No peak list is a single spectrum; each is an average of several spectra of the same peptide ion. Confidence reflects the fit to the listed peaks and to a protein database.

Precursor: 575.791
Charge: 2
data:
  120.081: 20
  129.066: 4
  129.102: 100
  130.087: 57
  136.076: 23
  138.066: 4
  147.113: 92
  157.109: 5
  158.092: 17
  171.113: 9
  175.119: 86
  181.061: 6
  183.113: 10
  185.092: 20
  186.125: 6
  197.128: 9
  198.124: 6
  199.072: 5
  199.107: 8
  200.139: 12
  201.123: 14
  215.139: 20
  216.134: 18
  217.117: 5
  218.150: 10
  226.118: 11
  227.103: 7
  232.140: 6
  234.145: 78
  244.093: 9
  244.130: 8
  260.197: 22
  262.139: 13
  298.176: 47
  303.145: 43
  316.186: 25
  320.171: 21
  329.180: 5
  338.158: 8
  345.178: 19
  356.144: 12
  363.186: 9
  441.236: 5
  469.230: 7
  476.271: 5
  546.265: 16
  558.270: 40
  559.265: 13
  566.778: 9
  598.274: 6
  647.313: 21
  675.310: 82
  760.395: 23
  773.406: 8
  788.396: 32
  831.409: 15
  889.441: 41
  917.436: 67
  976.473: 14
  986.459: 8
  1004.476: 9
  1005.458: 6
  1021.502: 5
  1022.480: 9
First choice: YRPEEIESK
Posterior probability: 99%
Alternatives: none close
Modifications: none | Calculated monoisotopic mass: 1149.5666 Da | Bonds covered: 6 of 8 | Protein: Leucine--tRNA ligase (leuS, P07813) | Order not fixed by the main ion series: Y1-R2, P3-E4
Ion assignments: 147.11 y1, 234.15 y2, 363.19 y3, 476.27 y4, 831.41 y7, 320.17 b2, 546.27 b4, 675.31 b5, 338.16 b5^2, 788.40 b6, 917.44 b7, 1004.48 b8, 129.10 y1-18, 130.09 y1-17, 216.13 y2-18, 217.12 y2-17, 345.18 y3-18, 303.15 b2-17, 986.46 b8-18, 647.31 a5, 760.40 a6, 889.44 a7, 976.47 a8, 199.11 int PE-28, 227.10 int PE, 356.14 int PEE, 469.23 int PEEI, 598.27 int PEEIE, 136.08 imm. Y

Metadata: The biological source of the sample is Escherichia coli. Fragmentation technique: HCD.